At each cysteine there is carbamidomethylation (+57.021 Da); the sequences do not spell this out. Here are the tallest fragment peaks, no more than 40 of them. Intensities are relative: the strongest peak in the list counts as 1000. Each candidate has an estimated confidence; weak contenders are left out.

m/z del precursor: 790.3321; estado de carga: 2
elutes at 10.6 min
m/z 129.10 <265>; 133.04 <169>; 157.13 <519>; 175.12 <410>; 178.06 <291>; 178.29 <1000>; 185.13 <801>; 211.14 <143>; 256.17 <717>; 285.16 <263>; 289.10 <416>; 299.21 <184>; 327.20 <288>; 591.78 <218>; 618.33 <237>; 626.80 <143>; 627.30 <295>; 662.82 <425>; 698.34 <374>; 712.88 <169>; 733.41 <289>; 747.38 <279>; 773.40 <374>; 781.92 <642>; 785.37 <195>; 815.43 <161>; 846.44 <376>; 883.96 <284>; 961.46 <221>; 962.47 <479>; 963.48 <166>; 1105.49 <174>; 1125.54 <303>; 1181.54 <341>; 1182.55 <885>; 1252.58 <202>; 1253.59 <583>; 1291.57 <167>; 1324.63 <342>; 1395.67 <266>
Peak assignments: b2 at 289.10, y1-18 at 129.10, y9 at 1105.49, a1 at 133.04, y10 at 1291.57
Proposed peptide: CQWENSDQHTFK
Assignment confidence: uncertain
Measured neutral mass: 1578.650 Da
Another precursor seems to contribute: ALAAAGYDVEKNNSR, 2+, precursor 789.90. Ions: y1 at 175.12, b2 at 185.13, b3 at 256.17, b4 at 327.20, b7 at 618.33, y6 at 747.38, y7 at 846.44, b10 at 961.46

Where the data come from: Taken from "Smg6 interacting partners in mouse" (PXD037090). Organism: Mus musculus. The study asks how the NMD endonuclease SMG6 acts in male germ cells and whether it links to the chromatoid body and the piRNA pathway. Testis lysates from adult mice were immunoprecipitated with anti-SMG6, anti-SMG7 or rabbit IgG control, and the bound proteins were identified by mass spectrometry. Conditions of this sample: material: chromatoid body from testis; genotype: control (Smg6 floxed, Ngn3-Cre negative); extract: DDX4 immunoprecipitation (chromatoid body isolation). Protein cleavage by trypsin. Note that the data were acquired on LTQ Orbitrap Elite with HCD fragmentation.